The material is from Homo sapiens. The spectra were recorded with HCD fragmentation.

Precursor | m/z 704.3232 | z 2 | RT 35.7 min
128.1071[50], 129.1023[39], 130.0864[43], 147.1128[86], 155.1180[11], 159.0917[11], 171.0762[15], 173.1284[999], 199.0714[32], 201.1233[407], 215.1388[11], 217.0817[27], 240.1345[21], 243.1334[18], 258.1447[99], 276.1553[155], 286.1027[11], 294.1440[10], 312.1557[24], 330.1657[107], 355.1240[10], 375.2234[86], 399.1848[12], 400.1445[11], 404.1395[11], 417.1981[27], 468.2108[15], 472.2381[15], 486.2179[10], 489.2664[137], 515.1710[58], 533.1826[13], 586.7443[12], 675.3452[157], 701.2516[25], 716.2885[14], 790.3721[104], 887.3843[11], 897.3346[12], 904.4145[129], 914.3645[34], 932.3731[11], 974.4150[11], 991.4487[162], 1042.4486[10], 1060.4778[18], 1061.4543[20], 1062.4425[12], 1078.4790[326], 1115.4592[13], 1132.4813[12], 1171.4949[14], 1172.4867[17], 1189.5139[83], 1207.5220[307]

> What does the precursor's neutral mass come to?
1406.632 Da [(m/z − 1.00728) × 2].

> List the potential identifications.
{"SIESSNDWNVEK": "secure"}

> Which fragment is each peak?
a2 173.1284; b2 201.1233; y9 1078.4790; y10 1207.5220; y8 991.4487; y5 675.3452; y2 276.1553; y4 489.2664; y7 904.4145; b3 330.1657; y6 790.3721; y2-18 258.1447; y3 375.2234; y1 147.1128; y10-18 1189.5139; y1-17 130.0864; y1-18 129.1023; internal ES-18 199.0714; b4 417.1981; internal ES 217.0817; b3-18 312.1557; y9-17 1061.4543; internal IE 243.1334; y9-18 1060.4778; y4-17 472.2381; b10-17 1115.4592; b10 1132.4813; b4-18 399.1848; immonium W 159.0917; internal IE-28 215.1388; internal SSND 404.1395; y8-17 974.4150; y7-17 887.3843; b5-18 486.2179

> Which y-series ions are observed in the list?
y1, y2, y3, y4, y5, y6, y7, y8, y9 and y10.